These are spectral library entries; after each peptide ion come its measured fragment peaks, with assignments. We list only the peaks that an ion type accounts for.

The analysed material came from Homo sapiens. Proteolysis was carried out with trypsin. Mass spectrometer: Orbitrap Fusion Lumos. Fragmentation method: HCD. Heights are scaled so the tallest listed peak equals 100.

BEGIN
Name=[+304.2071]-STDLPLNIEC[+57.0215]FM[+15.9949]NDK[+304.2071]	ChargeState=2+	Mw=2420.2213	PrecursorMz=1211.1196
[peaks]
120.081: 8 imm. F
305.215: 20 tag ion
392.247: 23 b1
451.320: 46 y1
566.347: 14 y2
608.322: 100 b3
680.389: 11 y3
721.406: 81 b4
763.425: 11 y4-CH4SO
903.548: 11 a6
910.495: 8 y5-CH4SO
931.544: 13 b6
974.492: 6 y5
1045.588: 18 b7
1070.530: 11 y6-CH4SO
1158.669: 10 b8
1159.670: 11 b8 iso1
1263.568: 9 y7
1636.839: 14 y11-CH4SO
1637.837: 27 y11-CH4SO iso1
1749.915: 9 y12-CH4SO
END
Estimated probability: 99%

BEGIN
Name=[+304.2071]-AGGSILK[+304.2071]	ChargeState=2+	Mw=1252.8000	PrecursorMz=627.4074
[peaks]
305.214: 21 tag ion
348.257: 9 a1
376.252: 33 b1
451.320: 67 y1
490.295: 19 b3
549.332: 5 a4
564.404: 61 y2
577.327: 33 b4
618.402: 100 parent-H2O^2
662.416: 13 a5
672.400: 10 b5-H2O
677.488: 14 y3
690.411: 49 b5
764.520: 13 y4
775.500: 6 a6
803.495: 46 b6
804.509: 14 y5-NH3
878.563: 26 y6
END
Estimated probability: 95%

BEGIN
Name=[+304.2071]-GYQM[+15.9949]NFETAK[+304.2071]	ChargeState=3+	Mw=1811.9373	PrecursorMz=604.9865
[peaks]
120.081: 37 imm. F
136.076: 5 imm. Y
234.123: 9 int. NF-CO
249.123: 4 int. FE-CO
262.086: 15 int. M[+15.9949]N
262.118: 4 int. NF
277.118: 5 int. FE
305.214: 8 tag ion
362.236: 18 b1
451.320: 70 y1
497.305: 13 a2
522.358: 59 y2
525.300: 62 b2
623.405: 78 y3
625.363: 12 a3
653.358: 100 b3
734.437: 20 y4-H2O
736.395: 8 b4-CH4SO
752.448: 43 y4
783.367: 4 b4-NH3
800.394: 24 b4
850.438: 13 b5-CH4SO
886.441: 3 a5
897.412: 3 b5-NH3
899.516: 5 y5
914.436: 29 b5
END
Estimated probability: 99%

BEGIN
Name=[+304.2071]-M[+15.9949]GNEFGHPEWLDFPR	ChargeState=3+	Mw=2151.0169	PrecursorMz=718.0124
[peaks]
110.071: 51 imm. H
120.081: 12 imm. F
159.092: 2 imm. W
167.093: 11 int. GH-CO
175.119: 10 y1
195.088: 3 int. GH
199.108: 6 int. PE-CO
227.103: 10 int. PE
235.119: 3 int. HP
255.145: 8 y2-NH3
272.172: 8 y2
305.215: 4 tag ion
413.182: 6 int. PEW
419.240: 46 y3
452.250: 4 b1
530.267: 5 y8^2
547.257: 5 b7^2
559.317: 5 b3-CH4SO
589.791: 3 y9-H2O^2
623.315: 5 b3
641.294: 6 int. PEWLD
647.352: 8 y5
688.359: 15 b4-CH4SO
696.680: 6 parent-CH4SO^3
752.357: 13 b4
833.431: 23 y6
835.427: 11 b5-CH4SO
892.449: 35 b6-CH4SO
899.426: 8 b5
956.447: 26 b6
962.472: 13 y7
1029.508: 6 b7-CH4SO
1059.525: 100 y8
1093.505: 4 b7
1196.583: 4 y9
1197.588: 4 y9 iso1
1253.605: 8 y10
1254.609: 9 y10 iso1
1400.674: 4 y11
1401.676: 5 y11 iso1
END
Estimated probability: 99%